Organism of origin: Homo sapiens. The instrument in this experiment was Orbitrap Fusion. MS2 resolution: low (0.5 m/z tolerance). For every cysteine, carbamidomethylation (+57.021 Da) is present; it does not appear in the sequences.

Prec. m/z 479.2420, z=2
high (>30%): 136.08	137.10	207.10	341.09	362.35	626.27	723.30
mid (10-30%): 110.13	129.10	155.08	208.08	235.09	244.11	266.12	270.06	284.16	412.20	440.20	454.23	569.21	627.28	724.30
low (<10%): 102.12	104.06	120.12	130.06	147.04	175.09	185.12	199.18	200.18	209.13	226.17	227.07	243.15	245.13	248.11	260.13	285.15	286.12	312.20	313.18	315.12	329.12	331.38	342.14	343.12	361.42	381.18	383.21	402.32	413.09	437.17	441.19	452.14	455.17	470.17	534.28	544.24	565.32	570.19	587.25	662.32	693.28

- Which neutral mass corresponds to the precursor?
  956.469 Da, the result of (m/z minus 1.00728) times 2.

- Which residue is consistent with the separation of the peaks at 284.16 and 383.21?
  The separation is 99.05, consistent with valine (V) at residue mass 99.07.

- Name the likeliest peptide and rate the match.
  YAPGDAVEK(+8.01)
Reliability: confident, 99%
Close rivals: none close

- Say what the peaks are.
  155.08 (y1), 284.16 (y2), 383.21 (y3), 454.23 (y4), 569.21 (y5), 626.27 (y6), 723.30 (y7), 362.35 (y7++), 235.09 (b2), 266.12 (y2-H2O), 437.17 (y4-NH3), 207.10 (a2), 455.17 (y4 13C), 570.19 (y5 13C), 627.28 (y6 13C), 724.30 (y7 13C)

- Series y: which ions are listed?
  y1, y2, y3, y4, y5, y6 and y7.